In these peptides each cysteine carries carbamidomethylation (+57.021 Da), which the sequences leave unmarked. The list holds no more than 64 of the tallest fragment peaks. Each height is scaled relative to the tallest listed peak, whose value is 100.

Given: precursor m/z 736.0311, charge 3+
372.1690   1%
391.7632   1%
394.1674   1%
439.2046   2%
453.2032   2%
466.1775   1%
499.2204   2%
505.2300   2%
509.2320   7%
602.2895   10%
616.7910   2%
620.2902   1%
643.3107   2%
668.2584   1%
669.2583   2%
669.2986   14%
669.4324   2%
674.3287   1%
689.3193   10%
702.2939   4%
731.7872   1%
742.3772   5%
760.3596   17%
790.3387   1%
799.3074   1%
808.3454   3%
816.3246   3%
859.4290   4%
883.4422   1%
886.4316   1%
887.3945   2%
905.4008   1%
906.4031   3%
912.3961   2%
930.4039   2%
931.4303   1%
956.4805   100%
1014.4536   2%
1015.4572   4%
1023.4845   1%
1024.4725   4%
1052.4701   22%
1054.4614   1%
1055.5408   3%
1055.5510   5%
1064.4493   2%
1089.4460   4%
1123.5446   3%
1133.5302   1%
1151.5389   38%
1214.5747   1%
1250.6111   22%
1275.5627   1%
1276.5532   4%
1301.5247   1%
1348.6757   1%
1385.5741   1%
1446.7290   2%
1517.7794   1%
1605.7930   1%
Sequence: EEHIPDSPFVVPVASPSGDAR
Est. probability: 99%
PTMs: none
Calculated monoisotopic mass: 2205.0702 Da
Share of listed intensity explained: 77%
Species: Homo sapiens
Cleavage: one end was not made by the enzyme
Residues whose order the peaks leave open: E1-I4, P5-S7, S17-R21
Peak labels: {"y8-NH3^2": 372.1690, "b8^2": 453.2032, "y5": 505.2300, "b4": 509.2320, "y6": 602.2895, "int PDSPFV": 643.3107, "b12^2": 674.3287, "y7": 689.3193, "y8": 760.3596, "b7-H2O": 790.3387, "b7": 808.3454, "y9": 859.4290, "b8-H2O": 887.3945, "b8": 905.4008, "y10": 956.4805, "a9": 1024.4725, "b9": 1052.4701, "y11": 1055.5510, "a10": 1123.5446, "b10-H2O": 1133.5302, "b10": 1151.5389, "b11": 1250.6111, "b13": 1446.7290, "b14": 1517.7794}

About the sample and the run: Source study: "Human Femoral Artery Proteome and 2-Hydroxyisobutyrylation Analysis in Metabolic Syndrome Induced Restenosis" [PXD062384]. Sample: Homo sapiens. For digestion, trypsin was used. The peptides were measured on timsTOF Pro. Processing: isotope clusters collapsed and converted to charge 1; other peaks left as measured.